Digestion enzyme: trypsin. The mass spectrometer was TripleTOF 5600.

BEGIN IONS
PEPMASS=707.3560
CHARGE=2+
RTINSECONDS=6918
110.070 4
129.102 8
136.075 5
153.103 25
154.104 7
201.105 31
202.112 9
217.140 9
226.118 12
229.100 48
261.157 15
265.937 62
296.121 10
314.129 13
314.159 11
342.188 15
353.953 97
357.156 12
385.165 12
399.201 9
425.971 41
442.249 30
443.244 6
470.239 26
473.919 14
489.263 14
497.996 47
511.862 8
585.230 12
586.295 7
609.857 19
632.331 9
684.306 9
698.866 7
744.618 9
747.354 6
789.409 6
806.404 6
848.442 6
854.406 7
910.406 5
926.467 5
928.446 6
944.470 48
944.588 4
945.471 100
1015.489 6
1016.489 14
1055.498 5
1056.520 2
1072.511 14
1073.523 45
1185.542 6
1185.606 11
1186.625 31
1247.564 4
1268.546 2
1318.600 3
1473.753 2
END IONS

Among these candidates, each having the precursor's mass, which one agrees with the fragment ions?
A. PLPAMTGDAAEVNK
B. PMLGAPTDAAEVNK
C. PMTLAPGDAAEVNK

The answer is PMLGAPTDAAEVNK, option B.

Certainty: 0.99
What each peak is:
* 261.157 = y2+
* 489.263 = y4+
* 944.470 = y9+
* 1015.489 = y10+
* 1072.511 = y11+
* 1185.606 = y12+
* 229.100 = b2+
* 342.188 = b3+
* 399.201 = b4+
* 470.239 = b5+
* 854.406 = b9+
* 129.102 = y1-H2O+
* 926.467 = y9-H2O+
* 1055.498 = y11-NH3+
* 201.105 = a2+
* 442.249 = a5+
* 226.118 = int(GAP)